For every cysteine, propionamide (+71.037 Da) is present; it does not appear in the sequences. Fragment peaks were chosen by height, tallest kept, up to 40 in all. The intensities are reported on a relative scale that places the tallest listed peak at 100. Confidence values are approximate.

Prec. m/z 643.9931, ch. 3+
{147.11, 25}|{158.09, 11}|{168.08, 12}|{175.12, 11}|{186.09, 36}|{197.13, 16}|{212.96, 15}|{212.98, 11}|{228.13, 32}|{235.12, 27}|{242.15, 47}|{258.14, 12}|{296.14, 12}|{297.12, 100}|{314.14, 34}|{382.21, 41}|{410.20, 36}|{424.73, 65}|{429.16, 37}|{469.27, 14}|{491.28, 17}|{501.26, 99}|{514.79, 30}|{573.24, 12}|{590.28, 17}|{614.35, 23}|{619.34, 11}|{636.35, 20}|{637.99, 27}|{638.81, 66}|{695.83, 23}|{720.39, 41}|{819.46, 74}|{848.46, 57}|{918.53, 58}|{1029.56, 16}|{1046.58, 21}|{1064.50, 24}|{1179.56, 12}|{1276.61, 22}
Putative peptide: QGQIINPSEDPHLPQEK (99%)
Modified residues: none; Elemental formula: C83H132N24O29; Theoretical neutral mass: 1928.9592 Da; Matched intensity: 66%; Bonds covered: 10 of 16; Taxon: Bos taurus; Precursor neutral mass: 1928.957 Da; Residues the ladder does not order: Q1-G2, S8-D10, P14-E16
Peaks accounted for:
  147.11 y1
  501.26 y4
  614.35 y5
  848.46 y7
  424.73 y7++
  590.28 y10++
  1276.61 y11
  638.81 y11++
  695.83 y12++
  186.09 b2
  314.14 b3
  1179.56 b11
  258.14 y2-H2O
  168.08 b2-H2O
  296.14 b3-H2O
  297.12 b3-NH3
  410.20 b4-NH3
  636.35 b6-H2O
  1064.50 b10-H2O
  158.09 a2
  637.99 parent-H2O+++
  228.13 int. IN
  235.12 int. PH
  429.16 int. PSED
Likely also present: GAIQVVTQGSSLK/2 at m/z 644.37, with b3 242.15, b5 469.27, y5 491.28, y6 619.34, y7 720.39, y8 819.46, y9 918.53, y10 1046.58

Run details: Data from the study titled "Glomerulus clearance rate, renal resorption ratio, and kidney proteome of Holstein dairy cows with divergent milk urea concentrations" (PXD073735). This one is from Bos taurus. Sample details: strain: German Holstein; material: kidney cortex and medulla; medium: total mixed ration, 15% crude protein. Cleavage enzyme: trypsin. Data acquired on Q Exactive HF.